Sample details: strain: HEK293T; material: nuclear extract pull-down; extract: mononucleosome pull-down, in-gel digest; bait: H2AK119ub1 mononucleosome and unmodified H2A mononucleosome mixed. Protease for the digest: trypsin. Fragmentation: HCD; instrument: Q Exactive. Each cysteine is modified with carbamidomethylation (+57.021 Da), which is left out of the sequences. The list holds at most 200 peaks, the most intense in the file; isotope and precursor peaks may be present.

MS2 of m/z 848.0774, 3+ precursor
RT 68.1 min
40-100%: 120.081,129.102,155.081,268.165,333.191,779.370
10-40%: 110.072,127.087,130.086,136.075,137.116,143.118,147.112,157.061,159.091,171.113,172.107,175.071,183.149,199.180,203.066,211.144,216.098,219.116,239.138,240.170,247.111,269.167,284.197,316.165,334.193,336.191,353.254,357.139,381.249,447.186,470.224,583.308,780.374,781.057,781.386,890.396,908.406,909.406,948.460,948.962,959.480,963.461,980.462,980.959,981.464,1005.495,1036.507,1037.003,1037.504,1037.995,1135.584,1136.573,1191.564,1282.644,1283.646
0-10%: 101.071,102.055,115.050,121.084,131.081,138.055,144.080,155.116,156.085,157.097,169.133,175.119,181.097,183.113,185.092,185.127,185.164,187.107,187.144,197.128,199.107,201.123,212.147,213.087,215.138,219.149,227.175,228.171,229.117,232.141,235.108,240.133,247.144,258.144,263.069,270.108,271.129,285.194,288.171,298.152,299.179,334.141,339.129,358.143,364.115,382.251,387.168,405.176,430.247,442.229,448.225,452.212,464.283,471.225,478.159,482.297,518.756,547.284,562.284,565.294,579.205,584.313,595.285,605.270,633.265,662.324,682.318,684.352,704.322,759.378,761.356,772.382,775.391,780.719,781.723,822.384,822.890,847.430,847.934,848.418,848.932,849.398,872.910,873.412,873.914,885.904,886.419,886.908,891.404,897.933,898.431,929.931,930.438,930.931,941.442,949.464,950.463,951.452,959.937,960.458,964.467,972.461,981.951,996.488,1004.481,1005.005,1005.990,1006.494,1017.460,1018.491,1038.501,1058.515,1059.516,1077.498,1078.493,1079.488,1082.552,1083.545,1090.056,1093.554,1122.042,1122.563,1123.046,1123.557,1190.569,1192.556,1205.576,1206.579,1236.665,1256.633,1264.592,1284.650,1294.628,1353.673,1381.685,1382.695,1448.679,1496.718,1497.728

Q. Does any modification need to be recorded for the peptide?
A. Modified: yes (oxidation on M10).

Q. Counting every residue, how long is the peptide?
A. A total of 22 residues.

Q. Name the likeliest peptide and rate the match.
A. SDPGLLTNTM[Oxidation]DVFVKEPSFDWK
Confidence: 0.99

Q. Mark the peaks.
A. y1 = 147.112 | y2 = 333.191 | y4 = 595.285 | y5 = 682.318 | y6 = 779.370 | y7 = 908.406 | y8 = 1036.507 | y8^2 = 518.756 | y9 = 1135.584 | y10 = 1282.644 | y13^2 = 822.384 | y14^2 = 872.910 | y15^2 = 929.931 | y16^2 = 980.462 | y20^3 = 780.719 | b2 = 203.066 | b4 = 357.139 | b5 = 470.224 | b6 = 583.308 | b7 = 684.352 | y1-H2O = 129.102 | y1-NH3 = 130.086 | y2-NH3 = 316.165 | y3-NH3^2 = 216.098 | y6-H2O = 761.356 | y7-H2O = 890.396 | y8-H2O = 1018.491 | y15-CH4SO^2 = 897.933 | y16-CH4SO^2 = 948.460 | b4-H2O = 339.129 | b5-H2O = 452.212 | b6-H2O = 565.294 | a2 = 175.071 | a5 = 442.229 | int(PGL) = 268.165 | int(DPG) = 270.108 | int(GLL) = 284.197 | int(TM[Oxidation]D) = 364.115 | int(PGLL) = 381.249 | int(PSFD) = 447.186 | int(NTM[Oxidation]D) = 478.159 | int(PGLLT) = 482.297 | int(PSFDW) = 633.265 | Imm-E = 102.055 | Imm-F = 120.081 | Imm-W = 159.091 | Imm-F 13C = 121.084 | int(PGL) 13C = 269.167 | y2 13C = 334.193 | b4 13C = 358.143 | int(PGLL) 13C = 382.251 | b5 13C = 471.225 | b6 13C = 584.313 | y6 13C = 780.374 | y20^3 13C = 781.057 | y20^3 13C2 = 781.386 | y20^3 13C3 = 781.723 | y13^2 13C = 822.890 | y14^2 13C = 873.412 | y14^2 13C2 = 873.914 | y7-H2O 13C = 891.404 | y15-CH4SO^2 13C = 898.431 | y7 13C = 909.406 | y15^2 13C = 930.438 | y15^2 13C2 = 930.931 | y16-CH4SO^2 13C = 948.962 | y16-CH4SO^2 13C2 = 949.464 | y16^2 13C = 980.959 | y16^2 13C2 = 981.464 | y8 13C = 1037.504 | y8 13C2 = 1038.501 | y10 13C = 1283.646 | y10 13C2 = 1284.650